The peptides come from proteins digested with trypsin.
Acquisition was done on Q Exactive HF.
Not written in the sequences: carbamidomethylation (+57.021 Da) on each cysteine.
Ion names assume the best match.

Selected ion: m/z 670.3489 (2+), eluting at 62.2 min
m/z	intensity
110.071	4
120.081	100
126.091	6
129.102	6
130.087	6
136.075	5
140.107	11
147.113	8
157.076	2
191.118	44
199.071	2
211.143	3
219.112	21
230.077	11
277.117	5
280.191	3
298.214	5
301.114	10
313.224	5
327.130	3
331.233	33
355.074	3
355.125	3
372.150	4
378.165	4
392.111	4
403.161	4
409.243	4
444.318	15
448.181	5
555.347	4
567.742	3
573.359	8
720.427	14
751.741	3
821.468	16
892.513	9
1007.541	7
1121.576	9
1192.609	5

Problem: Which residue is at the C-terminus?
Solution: Lysine [K].

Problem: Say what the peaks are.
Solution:
* 147.113 = y1
* 331.233 = y2
* 444.318 = y3
* 573.359 = y4
* 720.427 = y5
* 821.468 = y6
* 892.513 = y7
* 1007.541 = y8
* 1121.576 = y9
* 1192.609 = y10
* 219.112 = b2
* 448.181 = b4
* 129.102 = y1-H2O
* 130.087 = y1-NH3
* 313.224 = y2-H2O
* 555.347 = y4-H2O
* 191.118 = a2
* 230.077 = internal-ND
* 277.117 = internal-FE
* 298.214 = internal-IK(+56.03)
* 301.114 = internal-AND
* 372.150 = internal-ANDA
* 378.165 = internal-TFE
* 120.081 = F immonium

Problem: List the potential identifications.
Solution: FANDATFEIK(+56.03)K
ID confidence: highly likely, 90%

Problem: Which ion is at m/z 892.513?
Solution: m/z 892.513 is due to y7, that is, the last 7 residues (ATFEIKK), charge 1+.

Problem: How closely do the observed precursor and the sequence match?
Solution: The m/z should be 670.3483 in theory, so the error is +1.0 ppm.